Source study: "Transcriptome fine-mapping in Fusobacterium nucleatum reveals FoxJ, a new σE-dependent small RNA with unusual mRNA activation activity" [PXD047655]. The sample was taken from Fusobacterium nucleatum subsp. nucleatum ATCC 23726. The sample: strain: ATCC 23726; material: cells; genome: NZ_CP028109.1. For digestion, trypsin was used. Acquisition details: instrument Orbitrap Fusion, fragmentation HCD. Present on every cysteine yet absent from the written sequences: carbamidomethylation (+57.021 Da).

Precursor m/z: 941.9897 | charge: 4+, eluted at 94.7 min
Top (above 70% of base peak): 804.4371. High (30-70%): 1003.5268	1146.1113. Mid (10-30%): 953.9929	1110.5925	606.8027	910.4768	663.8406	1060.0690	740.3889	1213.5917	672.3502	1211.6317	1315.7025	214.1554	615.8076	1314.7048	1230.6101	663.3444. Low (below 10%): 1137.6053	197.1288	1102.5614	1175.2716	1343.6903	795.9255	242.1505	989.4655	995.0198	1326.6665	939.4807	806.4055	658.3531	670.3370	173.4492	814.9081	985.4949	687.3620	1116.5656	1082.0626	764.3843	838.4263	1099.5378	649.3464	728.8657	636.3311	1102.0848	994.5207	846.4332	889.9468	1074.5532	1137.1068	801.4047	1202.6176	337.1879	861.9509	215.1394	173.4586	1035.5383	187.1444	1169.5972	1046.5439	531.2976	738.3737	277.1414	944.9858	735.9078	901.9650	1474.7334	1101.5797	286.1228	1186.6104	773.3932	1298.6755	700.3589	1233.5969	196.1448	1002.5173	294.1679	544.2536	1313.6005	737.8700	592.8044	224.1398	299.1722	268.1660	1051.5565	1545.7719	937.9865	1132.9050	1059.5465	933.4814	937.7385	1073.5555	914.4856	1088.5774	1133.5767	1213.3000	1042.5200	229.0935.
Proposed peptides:
1) QLGMTRPAFGGNLMATIVSPDHRPQMATVRPGVMK	99%
Mods: none
Molecular formula: C162H270N50O45S4
Theoretical neutral mass: 3763.9259 Da
Mass error: +1.0 ppm
Share of listed intensity explained: 82%
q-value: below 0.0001
Source protein: Electron transfer flavoprotein FAD-binding domain protein (etfA, D5RDU7)
Measured neutral mass: 3763.930 Da
Marked peaks: y5 531.2976, y12 1314.7048, y13++ 735.9078, y14++ 804.4371, y15++ 861.9509, y16++ 910.4768, y17++ 953.9929, y17+++ 636.3311, y18++ 1003.5268, y19++ 1060.0690, y20++ 1110.5925, y21++ 1146.1113, y22++ 1211.6317, y28+++ 994.5207, y33+++ 1175.2716, b2 242.1505, b3 299.1722, b6 687.3620, b9 1002.5173, b10 1059.5465, b11 1116.5656, b12 1230.6101, b12++ 615.8076, b13 1343.6903, b13++ 672.3502, b14 1474.7334, b14++ 737.8700, b15 1545.7719, b15++ 773.3932, y12-NH3++ 649.3464, y14-NH3++ 795.9255, y16-NH3++ 901.9650, y17-H2O++ 944.9858, y18-NH3++ 995.0198, y19-NH3++ 1051.5565, y20-H2O++ 1101.5797, y20-NH3++ 1102.0848, y21-H2O++ 1137.1068, y21-NH3++ 1137.6053, y22-H2O++ 1202.6176, b2-H2O 224.1398, b6-NH3 670.3370, b8-NH3 838.4263, b9-NH3 985.4949, b10-NH3 1042.5200, b11-NH3 1099.5378, b12-NH3 1213.5917, b12-H2O++ 606.8027, b13-NH3 1326.6665, b13-H2O++ 663.3444, b13-NH3++ 663.8406, b14-H2O++ 728.8657, b15-H2O++ 764.3843, b16-H2O++ 814.9081, a2 214.1554, a13 1315.7025, precursor-NH3++++ 937.7385, TI-CO internal 187.1444, TI-H2O internal 197.1288, TI internal 215.1394, GGN internal 229.0935, HR internal 294.1679, PAFGGN internal 544.2536, b14++ isotope 738.3737, precursor-NH3++++ isotope 937.9865